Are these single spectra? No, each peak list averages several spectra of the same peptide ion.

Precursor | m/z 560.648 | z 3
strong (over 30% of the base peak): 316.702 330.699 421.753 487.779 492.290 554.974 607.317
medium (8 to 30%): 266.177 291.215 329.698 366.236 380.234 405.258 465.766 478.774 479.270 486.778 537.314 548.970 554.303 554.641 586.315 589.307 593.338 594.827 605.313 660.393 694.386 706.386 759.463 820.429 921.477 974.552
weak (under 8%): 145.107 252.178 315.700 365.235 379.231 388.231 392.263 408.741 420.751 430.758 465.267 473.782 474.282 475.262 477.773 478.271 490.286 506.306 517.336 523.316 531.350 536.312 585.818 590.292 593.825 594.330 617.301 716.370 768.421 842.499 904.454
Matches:
  (itraq4)-K(itraq4)NEVTNVDSNK(itraq4) [99%]
Calculated mass: 1678.9215 Da
Explained intensity: 75%
Cleavages seen: 9 of 10
Stretches of unproven order: K1-N2
Marked peaks: 145.107 [cleaved tag]; 266.177 [b_2^2+]; 291.215 [y_1]; 330.699 [b_3^2+]; 380.234 [b_4^2+]; 388.231 [y_2-NH3]; 405.258 [y_2]; 421.753 [b_5-H2O^2+]; 430.758 [b_5^2+]; 474.282 [y_3-H2O]; 475.262 [y_3-NH3]; 478.774 [b_6-H2O^2+]; 479.270 [b_6-NH3^2+]; 487.779 [b_6^2+]; 492.290 [y_3]; 531.350 [b_2]; 537.314 [b_7^2+]; 554.641 [precursor-H2O^3+]; 554.974 [precursor-NH3^3+]; 585.818 [b_8-H2O^2+]; 586.315 [b_8-NH3^2+]; 589.307 [y_4-H2O]; 590.292 [y_4-NH3]; 594.827 [b_8^2+]; 607.317 [y_4]; 660.393 [b_3]; 706.386 [y_5]; 759.463 [b_4]; 820.429 [y_6]; 842.499 [b_5-H2O]; 904.454 [y_7-NH3]; 921.477 [y_7]; 974.552 [b_6]

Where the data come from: Source organism: Plasmodium falciparum. Frag. method: HCD.